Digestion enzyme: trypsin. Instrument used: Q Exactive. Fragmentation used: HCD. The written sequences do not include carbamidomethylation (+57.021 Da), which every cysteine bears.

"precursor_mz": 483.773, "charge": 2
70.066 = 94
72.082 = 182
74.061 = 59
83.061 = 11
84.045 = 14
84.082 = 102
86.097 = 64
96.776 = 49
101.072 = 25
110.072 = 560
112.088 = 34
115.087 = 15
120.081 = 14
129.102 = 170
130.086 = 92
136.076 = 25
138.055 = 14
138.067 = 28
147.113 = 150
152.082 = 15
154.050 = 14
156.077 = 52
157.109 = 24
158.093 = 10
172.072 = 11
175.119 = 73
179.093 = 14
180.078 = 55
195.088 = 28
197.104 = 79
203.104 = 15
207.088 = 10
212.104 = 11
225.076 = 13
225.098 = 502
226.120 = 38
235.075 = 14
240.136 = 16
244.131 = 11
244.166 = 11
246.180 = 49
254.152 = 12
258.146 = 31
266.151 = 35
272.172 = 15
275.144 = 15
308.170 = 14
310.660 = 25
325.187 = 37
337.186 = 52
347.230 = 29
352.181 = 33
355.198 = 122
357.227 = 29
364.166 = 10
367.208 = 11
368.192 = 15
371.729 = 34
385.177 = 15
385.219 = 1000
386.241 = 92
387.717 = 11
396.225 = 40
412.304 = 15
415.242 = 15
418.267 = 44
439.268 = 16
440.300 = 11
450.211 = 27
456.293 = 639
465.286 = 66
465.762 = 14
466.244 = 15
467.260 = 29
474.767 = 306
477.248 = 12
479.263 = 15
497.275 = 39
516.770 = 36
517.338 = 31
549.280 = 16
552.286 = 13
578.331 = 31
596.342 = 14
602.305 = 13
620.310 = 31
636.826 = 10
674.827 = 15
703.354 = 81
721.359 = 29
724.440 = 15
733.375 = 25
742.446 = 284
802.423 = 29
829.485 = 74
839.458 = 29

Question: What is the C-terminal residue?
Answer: Lysine, i.e. K.

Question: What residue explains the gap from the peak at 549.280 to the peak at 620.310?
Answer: Between the peaks lies a gap of 71.030, matching alanine (A), for which the residue mass is 71.037.

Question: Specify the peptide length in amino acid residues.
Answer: It has 9 residues.

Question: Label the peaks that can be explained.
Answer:
imm. P 70.066
imm. V 72.082
imm. Q-NH3 84.045
imm. K-NH3 84.082
imm. L/I 86.097
imm. Q 101.072
imm. H 110.072
y1-H2O 129.102
y1-NH3 130.086
y1 147.113
a2 197.104
b2-H2O 207.088
b2 225.098
PQ internal 226.120
VAS-H2O internal 240.136
VAS internal 258.146
b5++ 275.144
b6++ 310.660
PQV internal 325.187
y3 347.230
y7++ 371.729
PQVA internal 396.225
y8++ 415.242
y4 418.267
b4 450.211
prec-H2O++ 474.767
y5 517.338
b5 549.280
PQVASI internal 596.342
b6-H2O 602.305
b6 620.310
y7-H2O 724.440
y7 742.446
b8-H2O 802.423
y8 829.485

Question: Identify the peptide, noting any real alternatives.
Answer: HSPQVASIK (98%)

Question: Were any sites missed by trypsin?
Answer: No, none.

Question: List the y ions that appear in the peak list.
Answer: y1, y3, y4, y5, y7 and y8.

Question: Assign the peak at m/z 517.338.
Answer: At m/z 517.338: y5, corresponding to the last 5 residues (VASIK), charge 1+.